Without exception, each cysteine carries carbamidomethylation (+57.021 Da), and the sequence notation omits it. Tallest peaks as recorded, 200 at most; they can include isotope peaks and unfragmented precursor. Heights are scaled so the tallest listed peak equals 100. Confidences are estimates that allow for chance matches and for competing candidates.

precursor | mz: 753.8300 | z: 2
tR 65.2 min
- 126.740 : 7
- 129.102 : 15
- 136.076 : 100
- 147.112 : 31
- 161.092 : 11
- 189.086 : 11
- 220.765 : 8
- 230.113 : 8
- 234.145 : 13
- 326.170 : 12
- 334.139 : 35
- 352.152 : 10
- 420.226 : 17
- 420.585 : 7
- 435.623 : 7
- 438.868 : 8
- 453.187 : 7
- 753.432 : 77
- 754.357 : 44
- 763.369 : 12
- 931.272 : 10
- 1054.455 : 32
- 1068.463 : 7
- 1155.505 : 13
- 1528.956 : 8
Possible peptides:
1. TSYTGSM[Oxidation]SQQWSK, 0.99
Elemental formula: C63H95N17O24S
Calculated mass: 1505.6457 Da
Bonds covered: 7 of 12
Observed mass: 1505.645 Da
Fragment matches: 129.102 (y1-H2O); 136.076 (imm(Y)); 147.112 (y1); 161.092 (a2); 189.086 (b2); 234.145 (y2); 334.139 (b3-H2O); 352.152 (b3); 420.226 (y3); 763.369 (y6); 1054.455 (y9); 1155.505 (y10)

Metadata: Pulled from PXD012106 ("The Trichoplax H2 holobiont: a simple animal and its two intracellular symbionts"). The origin of the sample is Trichoplax sp. H2. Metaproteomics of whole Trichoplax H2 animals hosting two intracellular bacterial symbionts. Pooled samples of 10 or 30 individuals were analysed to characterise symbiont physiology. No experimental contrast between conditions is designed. Experimental condition: material: whole animals. Cleavage enzyme: trypsin. For these measurements the instrument was Q Exactive and fragmentation was done by HCD.